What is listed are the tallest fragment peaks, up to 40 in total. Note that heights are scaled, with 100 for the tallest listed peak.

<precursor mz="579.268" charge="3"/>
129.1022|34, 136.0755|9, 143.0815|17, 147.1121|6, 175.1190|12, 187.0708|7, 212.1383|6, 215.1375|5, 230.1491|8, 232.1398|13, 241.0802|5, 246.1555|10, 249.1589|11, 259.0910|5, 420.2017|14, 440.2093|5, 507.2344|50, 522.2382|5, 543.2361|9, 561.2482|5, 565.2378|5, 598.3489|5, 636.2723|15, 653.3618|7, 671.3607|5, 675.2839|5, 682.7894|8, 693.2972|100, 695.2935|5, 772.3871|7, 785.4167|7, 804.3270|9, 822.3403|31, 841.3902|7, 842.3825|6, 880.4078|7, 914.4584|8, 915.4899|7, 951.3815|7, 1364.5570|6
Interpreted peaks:
y1+: 175.1190
y2+: 246.1555
y3+: 420.2017
y4+: 507.2344
y5+: 636.2723
y6+: 693.2972
y7+: 822.3403
y8+: 951.3815
y12++: 682.7894
b2+: 143.0815
b8+: 785.4167
b9+: 914.4584
y6-H2O+: 675.2839
y7-H2O+: 804.3270
b7-H2O+: 653.3618
internal-EG: 187.0708
internal-TK-H2O: 212.1383
internal-TK: 230.1491
internal-EE-H2O: 241.0802
internal-EE: 259.0910
internal-PTTNE: 543.2361
Putative peptide: AATKPTTNEEGESC[+71.0371]AR [90%]
Molecular formula: C68H114N22O29S
Explained intensity: 69%
Bond coverage: 10 of 15
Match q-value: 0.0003
From protein: Aprataxin and PNK-like factor (Aplf, Q9D842)
Protein's organism: Mus musculus
Measured neutral mass: 1734.782 Da
Order taken from the database: T3-K4, P5-N8

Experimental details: The origin of the sample is Mus musculus. Sample details: strain: Pkd1 flox/flox; Pax8rtTA; TetOCre; material: primary kidney cell culture; extract: anti-Anks3 immunoprecipitate, 75 kDa gel band. Digestion was done with trypsin. Acquisition instrument: Q Exactive Plus.